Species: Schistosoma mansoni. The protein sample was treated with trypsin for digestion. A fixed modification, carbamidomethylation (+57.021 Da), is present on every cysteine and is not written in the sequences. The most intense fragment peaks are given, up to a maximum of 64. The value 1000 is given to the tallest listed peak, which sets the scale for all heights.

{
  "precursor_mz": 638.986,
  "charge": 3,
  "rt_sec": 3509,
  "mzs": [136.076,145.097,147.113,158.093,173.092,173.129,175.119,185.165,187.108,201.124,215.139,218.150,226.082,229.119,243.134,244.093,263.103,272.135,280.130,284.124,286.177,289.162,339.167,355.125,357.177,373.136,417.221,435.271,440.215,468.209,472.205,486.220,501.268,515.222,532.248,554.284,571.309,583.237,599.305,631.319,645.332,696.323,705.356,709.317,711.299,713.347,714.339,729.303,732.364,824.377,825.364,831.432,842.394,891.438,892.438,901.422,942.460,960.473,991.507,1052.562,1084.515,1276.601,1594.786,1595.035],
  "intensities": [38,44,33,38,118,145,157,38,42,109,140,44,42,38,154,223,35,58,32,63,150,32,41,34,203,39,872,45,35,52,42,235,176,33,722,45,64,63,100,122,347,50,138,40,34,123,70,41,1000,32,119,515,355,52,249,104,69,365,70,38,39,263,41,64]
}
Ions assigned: y(1) (175.12); y(2) (289.16); y(4) (417.22); y(5) (532.25); y(6) (645.33); y(7) (732.36); y(8) (831.43); y(9) (960.47); b(2) (243.13); b(4) (486.22); b(5) (599.31); b(6) (713.35); b(7) (842.39); b(9) (1084.52); y(1)-NH3 (158.09); y(2)-NH3 (272.14); y(5)-NH3 (515.22); y(9)-H2O (942.46); b(4)-H2O (468.21); b(6)-NH3 (696.32); b(7)-H2O (824.38); b(7)-NH3 (825.36); a(2) (215.14); a(5) (571.31); int(SL-CO) (173.13); int(VS) (187.11); int(SL) (201.12); int(DI) (229.12); int(QD) (244.09); int(EQD-H2O) (355.13); int(QDI) (357.18); int(EQD) (373.14); int(DINE) (472.21)
Likeliest peptide: LEQDINELEVSLDGANR (prob. 0.99)
Chemical formula: C79H131N23O32
Calculated monoisotopic mass: 1913.9330 Da
Precursor neutral mass: 1913.936 Da
Order not shown by the fragments: L1-E2, Q3-D4, G14-A15
Apparently also in the isolation window: TAIVWGFPADAK [z=2] - y(1) (147.11); b(2) (173.09); y(2) (218.15); b(3) (286.18); y(5) (501.27); y(7) (705.36); y(8) (891.44)